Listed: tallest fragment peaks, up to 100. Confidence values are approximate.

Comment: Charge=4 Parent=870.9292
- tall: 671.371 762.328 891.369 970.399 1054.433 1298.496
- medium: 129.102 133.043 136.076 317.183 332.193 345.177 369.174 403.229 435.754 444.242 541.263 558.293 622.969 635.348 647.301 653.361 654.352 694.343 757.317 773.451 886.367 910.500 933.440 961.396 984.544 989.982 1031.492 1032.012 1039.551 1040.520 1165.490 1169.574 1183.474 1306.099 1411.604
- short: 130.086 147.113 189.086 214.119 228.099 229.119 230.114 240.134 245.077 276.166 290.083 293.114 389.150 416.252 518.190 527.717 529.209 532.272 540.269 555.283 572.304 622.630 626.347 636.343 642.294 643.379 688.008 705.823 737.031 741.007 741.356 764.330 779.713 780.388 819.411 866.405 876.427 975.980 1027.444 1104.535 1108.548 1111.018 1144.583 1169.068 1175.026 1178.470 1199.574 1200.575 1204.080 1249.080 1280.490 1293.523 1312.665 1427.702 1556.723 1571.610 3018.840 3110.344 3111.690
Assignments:
276.17	y2 +TR
773.45	y7
435.75	y8(2+) +P
984.54	y9 +N
1144.58	y10 +C[Carbamidomethyl]
705.82	b12(2+)
933.44	b16(2+)
622.63	b16(3+)
989.98	b17(2+) +I
1040.52	b18(2+) +T
1104.54	b19(2+) +Q
1169.07	b20(2+) +E
779.71	b20(3+)
1249.08	b21(2+) +C[Carbamidomethyl]
1306.10	b22(2+) +N
1031.49	b27(3+)
1032.01	b18-NH3(2+)
133.04	imm. C(cam)
622.97	b16(3+) isotope
1169.57	b20(2+) isotope
Candidate: KGEREEMQDAHVILNDITQEC[Carbamidomethyl]NPPSSLITR
Confidence: 0.90
Mods: carbamidomethylation on C21 | Molecular formula: C144H238N44O52S2 | Precursor error: +3.0 ppm | Share of listed intensity explained: 21% | Backbone bonds with an ion: 11 of 29 | Protein: Integrin-linked kinase-associated serine/threonine phosphatase 2C (Ilkap, Q8R0F6) | Location: 115-144 | Neutral mass: 3479.688 Da | Order taken from the database: K1-V12, I13-D16, P24-L27, T29-R30
Probable second peptide in the scan: STGVVNIPAAEC[Carbamidomethyl]LDEYEDDEAGQK/3 at m/z 870.72, with y1 147.11, b2 189.09, y3 332.19, b4 345.18, y4 403.23, b5 444.24, y5 532.27, y6 647.30, b7 671.37, y7 762.33, y8 891.37, b10 910.50, y9 1054.43, y10 1183.47, b12 1199.57, y11 1298.50, b15 1556.72, y13 1571.61

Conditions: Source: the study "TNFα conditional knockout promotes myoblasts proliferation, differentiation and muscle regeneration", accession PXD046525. In terms of species, the sample is from Mus musculus. Conditions of this sample: material: primary myoblasts; genotype: floxed control (Tnf flox); time: 2 days differentiation; extract: nuclear protein fraction. The proteins were cleaved with trypsin. Fragmentation was carried out by HCD, with Orbitrap Exploris 480 as the instrument.